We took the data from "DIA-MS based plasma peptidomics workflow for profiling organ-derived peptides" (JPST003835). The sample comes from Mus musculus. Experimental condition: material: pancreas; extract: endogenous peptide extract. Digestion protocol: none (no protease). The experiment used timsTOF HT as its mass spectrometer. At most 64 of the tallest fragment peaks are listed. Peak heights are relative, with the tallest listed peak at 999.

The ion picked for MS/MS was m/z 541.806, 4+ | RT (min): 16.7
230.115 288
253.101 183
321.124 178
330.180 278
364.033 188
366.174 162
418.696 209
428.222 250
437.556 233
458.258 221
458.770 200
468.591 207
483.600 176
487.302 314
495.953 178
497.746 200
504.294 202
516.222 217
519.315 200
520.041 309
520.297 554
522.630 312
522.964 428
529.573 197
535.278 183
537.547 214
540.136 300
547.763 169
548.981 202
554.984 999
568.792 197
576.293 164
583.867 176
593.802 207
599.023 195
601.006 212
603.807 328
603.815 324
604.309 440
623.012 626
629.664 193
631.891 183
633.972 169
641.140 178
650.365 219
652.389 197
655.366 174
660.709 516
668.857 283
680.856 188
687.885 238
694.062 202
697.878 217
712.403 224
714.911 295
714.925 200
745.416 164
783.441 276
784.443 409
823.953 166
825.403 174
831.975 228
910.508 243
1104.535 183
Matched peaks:
487.302  y4
650.365  y5 +Y
910.508  y7 +FL
714.911  y11(2+)
783.441  y12(2+) +H
522.630  y12(3+)
831.975  y13(2+) +P
554.984  y13(3+)
623.012  y15(3+) +GF
660.709  y16(3+) +I
537.547  precursor-17(4+)
519.315  PHKR internal
522.964  y12(3+) M+1
Putative peptide: SPIGFPHKRPHFLYPKSR (90%)
Monoisotopic mass: 2163.1854 Da | Intensity explained: 30% | Cleavages seen: 8 of 17 | Source protein: Clusterin (Clu, Q06890) | Protein positions: 206-223 | Taxon: Mus musculus | Measured neutral mass: 2163.195 Da | Order taken from the database: S1-P2, G4-F5, K8-H11, F12-L13, P15-R18